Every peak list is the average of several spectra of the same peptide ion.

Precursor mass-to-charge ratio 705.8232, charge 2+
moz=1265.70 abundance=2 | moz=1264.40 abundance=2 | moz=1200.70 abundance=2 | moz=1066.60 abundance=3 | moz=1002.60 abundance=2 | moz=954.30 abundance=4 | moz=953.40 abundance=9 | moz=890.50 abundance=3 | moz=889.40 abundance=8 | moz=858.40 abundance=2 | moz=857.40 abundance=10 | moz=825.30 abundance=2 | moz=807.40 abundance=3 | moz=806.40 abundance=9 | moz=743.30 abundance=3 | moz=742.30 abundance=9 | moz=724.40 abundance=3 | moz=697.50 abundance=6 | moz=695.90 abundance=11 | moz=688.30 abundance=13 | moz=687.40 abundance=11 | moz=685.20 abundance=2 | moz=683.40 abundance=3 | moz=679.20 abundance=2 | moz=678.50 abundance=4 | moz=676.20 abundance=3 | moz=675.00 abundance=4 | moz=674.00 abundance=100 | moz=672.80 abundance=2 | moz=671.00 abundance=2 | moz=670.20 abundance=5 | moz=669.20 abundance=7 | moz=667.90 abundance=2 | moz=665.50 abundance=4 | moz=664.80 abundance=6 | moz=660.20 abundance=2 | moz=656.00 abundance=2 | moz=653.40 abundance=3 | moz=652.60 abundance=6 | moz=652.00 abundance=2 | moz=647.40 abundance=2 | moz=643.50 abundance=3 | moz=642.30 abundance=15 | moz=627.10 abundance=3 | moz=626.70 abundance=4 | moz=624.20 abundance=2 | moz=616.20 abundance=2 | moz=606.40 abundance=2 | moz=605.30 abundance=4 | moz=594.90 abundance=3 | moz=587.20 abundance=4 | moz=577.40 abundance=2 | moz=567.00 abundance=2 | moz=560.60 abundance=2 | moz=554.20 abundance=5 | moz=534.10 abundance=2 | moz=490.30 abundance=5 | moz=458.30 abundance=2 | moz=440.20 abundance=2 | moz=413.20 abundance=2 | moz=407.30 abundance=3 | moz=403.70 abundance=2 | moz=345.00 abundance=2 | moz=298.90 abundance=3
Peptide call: TGGEIFHDM(ox)M(ox)LK, firm
Formula: C60H95N15O20S2
Calculated mass: 1409.6319 Da
Explained intensity: 25%
From protein: Acetolactate synthase, mitochondrial (ilv1, P36620)
Location: 88-99
Protein's organism: Schizosaccharomyces pombe
Stretches of unproven order: T1-E4, M10-K12
Fragment assignments: 857.40 [b8], 806.40 [y6], 742.30 [b7], 953.40 [y7], 669.20 [y5], 554.20 [y4], 954.30 [y7 isotope], 605.30 [b6], 587.20 [b6-H2O], 743.30 [b7 isotope], 407.30 [y3], 724.40 [b7-H2O], 1066.60 [y8], 807.40 [y6 isotope], 345.00 [b4], 403.70 [y6^2+], 458.30 [b5], 606.40 [b6 isotope], 440.20 [b5-H2O], 858.40 [b8 isotope]

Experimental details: This sample is of Schizosaccharomyces pombe origin. Ion dissociation was performed by CID. Fragments were measured at unit resolution, so match them within 0.5 m/z.